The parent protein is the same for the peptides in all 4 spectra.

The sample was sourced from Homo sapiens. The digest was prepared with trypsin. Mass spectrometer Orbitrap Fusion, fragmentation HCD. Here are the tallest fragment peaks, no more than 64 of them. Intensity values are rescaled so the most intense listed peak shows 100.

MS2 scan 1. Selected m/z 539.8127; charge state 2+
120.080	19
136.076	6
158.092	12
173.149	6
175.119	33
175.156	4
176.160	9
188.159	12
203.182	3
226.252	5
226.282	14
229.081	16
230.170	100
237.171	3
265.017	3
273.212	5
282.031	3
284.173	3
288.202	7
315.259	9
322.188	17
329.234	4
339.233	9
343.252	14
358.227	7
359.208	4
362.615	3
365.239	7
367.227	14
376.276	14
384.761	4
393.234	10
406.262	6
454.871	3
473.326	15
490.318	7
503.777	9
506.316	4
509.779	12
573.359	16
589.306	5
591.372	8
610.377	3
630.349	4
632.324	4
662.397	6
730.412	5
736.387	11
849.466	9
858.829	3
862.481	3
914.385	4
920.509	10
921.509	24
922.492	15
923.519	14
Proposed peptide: [TMT6plex]-LFTANQR [strong, 95%]
Peak labels: [(175.119, "y1+"), (589.306, "y5+"), (736.387, "y6+"), (343.252, "b1+"), (490.318, "b2+"), (591.372, "b3+"), (662.397, "b4+"), (158.092, "y1-NH3+"), (573.359, "b3-H2O+"), (315.259, "a1+"), (120.080, "immonium F"), (230.170, "intact tag")]

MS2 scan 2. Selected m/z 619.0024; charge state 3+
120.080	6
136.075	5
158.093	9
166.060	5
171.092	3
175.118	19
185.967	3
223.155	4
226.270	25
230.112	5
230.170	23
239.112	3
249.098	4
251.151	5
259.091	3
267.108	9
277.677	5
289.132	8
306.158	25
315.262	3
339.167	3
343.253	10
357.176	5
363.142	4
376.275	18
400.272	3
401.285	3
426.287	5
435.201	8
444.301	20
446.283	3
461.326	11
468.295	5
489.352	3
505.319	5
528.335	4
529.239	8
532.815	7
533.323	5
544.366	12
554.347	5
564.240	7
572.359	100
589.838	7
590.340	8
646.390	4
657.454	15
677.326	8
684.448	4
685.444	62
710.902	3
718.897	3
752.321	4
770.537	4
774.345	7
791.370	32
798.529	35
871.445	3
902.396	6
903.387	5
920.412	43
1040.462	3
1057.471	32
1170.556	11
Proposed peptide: [TMT6plex]-LTQILHENLEEMR [very strong, 99%]
Peak labels: [(175.118, "y1+"), (306.158, "y2+"), (435.201, "y3+"), (564.240, "y4+"), (677.326, "y5+"), (339.167, "y5++"), (791.370, "y6+"), (920.412, "y7+"), (1057.471, "y8+"), (529.239, "y8++"), (1170.556, "y9+"), (343.253, "b1+"), (444.301, "b2+"), (572.359, "b3+"), (685.444, "b4+"), (798.529, "b5+"), (468.295, "b6++"), (532.815, "b7++"), (589.838, "b8++"), (710.902, "b10++"), (158.093, "y1-NH3+"), (289.132, "y2-NH3+"), (774.345, "y6-NH3+"), (902.396, "y7-H2O+"), (903.387, "y7-NH3+"), (426.287, "b2-H2O+"), (554.347, "b3-H2O+"), (315.262, "a1+"), (544.366, "a3+"), (770.537, "a5+"), (223.155, "int LH-CO"), (230.112, "int TQ"), (239.112, "int HE-CO"), (249.098, "int HE-H2O"), (251.151, "int LH"), (259.091, "int EE"), (267.108, "int HE"), (357.176, "int ENL"), (230.170, "intact tag"), (590.340, "b8++ isotope")]

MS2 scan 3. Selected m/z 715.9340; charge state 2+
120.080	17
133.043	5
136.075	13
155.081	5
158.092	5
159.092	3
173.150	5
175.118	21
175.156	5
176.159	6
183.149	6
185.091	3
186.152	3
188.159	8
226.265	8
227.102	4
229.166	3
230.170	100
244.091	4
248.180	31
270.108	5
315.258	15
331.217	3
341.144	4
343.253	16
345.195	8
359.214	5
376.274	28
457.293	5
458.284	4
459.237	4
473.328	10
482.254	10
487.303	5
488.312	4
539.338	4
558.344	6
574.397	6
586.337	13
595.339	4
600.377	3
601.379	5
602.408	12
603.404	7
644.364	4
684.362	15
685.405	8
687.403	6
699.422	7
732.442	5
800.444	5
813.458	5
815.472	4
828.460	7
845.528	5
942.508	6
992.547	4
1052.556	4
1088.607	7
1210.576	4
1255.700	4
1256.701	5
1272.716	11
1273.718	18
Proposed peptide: [TMT6plex]-INEIENLK[TMT6plex] [very strong, 99%]
Peak labels: [(376.274, "y1+"), (603.404, "y3+"), (732.442, "y4+"), (845.528, "y5+"), (1088.607, "y7+"), (343.253, "b1+"), (457.293, "b2+"), (586.337, "b3+"), (699.422, "b4+"), (828.460, "b5+"), (942.508, "b6+"), (315.258, "a1+"), (558.344, "a3+"), (230.170, "intact tag")]

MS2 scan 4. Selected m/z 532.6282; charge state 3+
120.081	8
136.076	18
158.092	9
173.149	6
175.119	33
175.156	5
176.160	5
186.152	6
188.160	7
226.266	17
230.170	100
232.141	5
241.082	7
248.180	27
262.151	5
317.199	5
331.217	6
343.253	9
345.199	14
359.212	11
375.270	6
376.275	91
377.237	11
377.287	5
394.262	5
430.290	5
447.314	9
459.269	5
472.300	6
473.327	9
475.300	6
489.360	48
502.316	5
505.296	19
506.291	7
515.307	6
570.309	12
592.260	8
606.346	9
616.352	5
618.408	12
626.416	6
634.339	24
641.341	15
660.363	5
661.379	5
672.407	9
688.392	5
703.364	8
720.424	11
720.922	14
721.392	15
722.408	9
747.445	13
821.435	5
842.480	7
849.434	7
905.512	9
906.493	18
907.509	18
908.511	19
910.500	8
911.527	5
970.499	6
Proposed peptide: [TMT6plex]-FQESQEEIK[TMT6plex] [very strong, 99%]
Peak labels: [(376.275, "y1+"), (489.360, "y2+"), (618.408, "y3+"), (747.445, "y4+"), (377.237, "b1+"), (505.296, "b2+"), (634.339, "b3+"), (849.434, "b5+"), (703.364, "b4-H2O+"), (606.346, "a3+"), (821.435, "a5+"), (120.081, "immonium F"), (230.170, "intact tag")]

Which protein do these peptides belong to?
Centromere-associated protein E (CENPE, Q02224).